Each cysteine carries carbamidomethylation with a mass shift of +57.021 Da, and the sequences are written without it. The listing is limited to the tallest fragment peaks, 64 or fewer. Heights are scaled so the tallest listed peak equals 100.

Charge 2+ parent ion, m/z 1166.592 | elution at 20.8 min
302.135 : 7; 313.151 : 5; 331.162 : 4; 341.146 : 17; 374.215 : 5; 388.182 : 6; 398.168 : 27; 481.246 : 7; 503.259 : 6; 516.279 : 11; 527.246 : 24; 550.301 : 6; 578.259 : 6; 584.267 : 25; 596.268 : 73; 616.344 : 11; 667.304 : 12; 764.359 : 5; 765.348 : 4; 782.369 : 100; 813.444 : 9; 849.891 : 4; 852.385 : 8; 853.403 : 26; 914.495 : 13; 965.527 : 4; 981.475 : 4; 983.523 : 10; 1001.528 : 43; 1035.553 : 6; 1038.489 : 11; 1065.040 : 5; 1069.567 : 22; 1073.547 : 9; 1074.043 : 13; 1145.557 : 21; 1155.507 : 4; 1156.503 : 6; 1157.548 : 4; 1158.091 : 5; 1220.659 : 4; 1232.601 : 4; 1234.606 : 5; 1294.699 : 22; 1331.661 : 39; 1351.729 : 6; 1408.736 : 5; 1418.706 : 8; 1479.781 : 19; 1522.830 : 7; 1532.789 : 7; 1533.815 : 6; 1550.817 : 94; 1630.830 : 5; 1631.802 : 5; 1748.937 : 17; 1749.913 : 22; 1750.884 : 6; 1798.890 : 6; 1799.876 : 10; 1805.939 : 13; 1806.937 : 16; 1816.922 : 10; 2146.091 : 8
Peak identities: y3 302.14 | b4-H2O 313.15 | b4 331.16 | int PQD 341.15 | b5 388.18 | int GPQD 398.17 | b6 516.28 | y5 527.25 | y6 584.27 | int PTGPQD 596.27 | y7-H2O 667.30 | y8-H2O 764.36 | y8-NH3 765.35 | y8 782.37 | b9 813.44 | y9 853.40 | b10 914.50 | y11 981.48 | b11-H2O 983.52 | b11 1001.53 | y12 1038.49 | b24-NH3++ 1065.04 | b24++ 1073.55 | b24++ isotope 1074.04 | precursor-NH3++ 1158.09 | y14 1234.61 | b14 1294.70 | y15 1331.66 | b15 1351.73 | b16 1408.74 | y16 1418.71 | b17 1479.78 | a18 1522.83 | b18-H2O 1532.79 | b18 1550.82 | b19-NH3 1630.83 | b20 1748.94 | y20-H2O 1798.89 | y20-NH3 1799.88 | b21 1805.94 | b21 isotope 1806.94 | y20 1816.92 | b24 2146.09
Sequences that fit: {"ASTAGKPSLTSPPVGGAAPTGPQDPA": "secure"}
PTMs: none
Chemical formula: C100H162N28O36
Explained intensity: 82%
Bonds covered: 16 of 25
Protein match: Uncharacterized protein (MXAN_7390, Q1CVS6)
Position in protein: 132-157
Organism: Myxococcus xanthus
Measured neutral mass: 2331.169 Da

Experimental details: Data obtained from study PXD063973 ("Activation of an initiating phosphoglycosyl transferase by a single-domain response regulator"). The specimen is from Myxococcus xanthus DK 1622. Sample conditions: strain: DK1622 background; material: cells. For digestion, trypsin was used. The instrument was Orbitrap Exploris 480, and the fragmentation method was HCD.